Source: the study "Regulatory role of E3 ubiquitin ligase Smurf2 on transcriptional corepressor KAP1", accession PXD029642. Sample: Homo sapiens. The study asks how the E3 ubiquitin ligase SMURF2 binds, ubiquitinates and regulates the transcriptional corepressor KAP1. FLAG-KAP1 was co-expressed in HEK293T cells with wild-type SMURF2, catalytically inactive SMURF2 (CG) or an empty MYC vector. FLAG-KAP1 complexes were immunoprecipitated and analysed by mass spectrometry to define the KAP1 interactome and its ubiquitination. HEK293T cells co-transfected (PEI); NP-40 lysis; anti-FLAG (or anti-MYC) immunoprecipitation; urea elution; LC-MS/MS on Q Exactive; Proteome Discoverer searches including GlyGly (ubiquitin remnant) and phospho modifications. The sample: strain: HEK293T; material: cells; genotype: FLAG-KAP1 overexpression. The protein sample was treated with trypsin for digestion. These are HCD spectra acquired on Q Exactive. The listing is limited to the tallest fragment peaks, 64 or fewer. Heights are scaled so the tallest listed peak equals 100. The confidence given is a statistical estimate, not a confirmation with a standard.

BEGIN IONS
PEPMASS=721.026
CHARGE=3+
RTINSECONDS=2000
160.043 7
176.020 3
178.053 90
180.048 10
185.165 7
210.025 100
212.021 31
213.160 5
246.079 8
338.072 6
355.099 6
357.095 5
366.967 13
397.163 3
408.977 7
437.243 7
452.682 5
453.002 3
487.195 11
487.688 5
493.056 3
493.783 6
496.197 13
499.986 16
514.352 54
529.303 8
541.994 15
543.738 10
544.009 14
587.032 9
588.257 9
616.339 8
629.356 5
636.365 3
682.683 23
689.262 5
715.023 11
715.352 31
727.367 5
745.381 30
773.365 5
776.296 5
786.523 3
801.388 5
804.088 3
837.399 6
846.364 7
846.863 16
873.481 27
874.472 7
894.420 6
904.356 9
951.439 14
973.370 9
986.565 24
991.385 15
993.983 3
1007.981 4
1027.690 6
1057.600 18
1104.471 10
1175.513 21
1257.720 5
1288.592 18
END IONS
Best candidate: DREC[Carbamidomethyl]QSQSLALKEQNNLK, confident
Formula: C87H149N29O33S
Calculated monoisotopic mass: 2160.0593 Da
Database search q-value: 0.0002
Protein's organism: Homo sapiens
Residues the ladder does not order: R2-Q5
Matched peaks: y7^2 437.243, b7^2 452.682, b8-H2O^2 487.195, b8-NH3^2 487.688, y8^2 493.783, b8^2 496.197, y9^2 529.303, b9-H2O^2 543.738, b10^2 588.257, y5 616.339, y11^2 629.356, y17^3 682.683, b5 689.262, precursor-H2O^3 715.023, precursor-NH3^3 715.352, y6-H2O 727.367, y6 745.381, b13^2 773.365, b6 776.296, b14^2 837.399, y7 873.481, b15^2 894.420, b7 904.356, b16^2 951.439, b8-H2O 973.370, y8 986.565, b8 991.385, b17^2 1007.981, y9 1057.600, b9 1104.471, b10 1175.513, y11 1257.720, b11 1288.592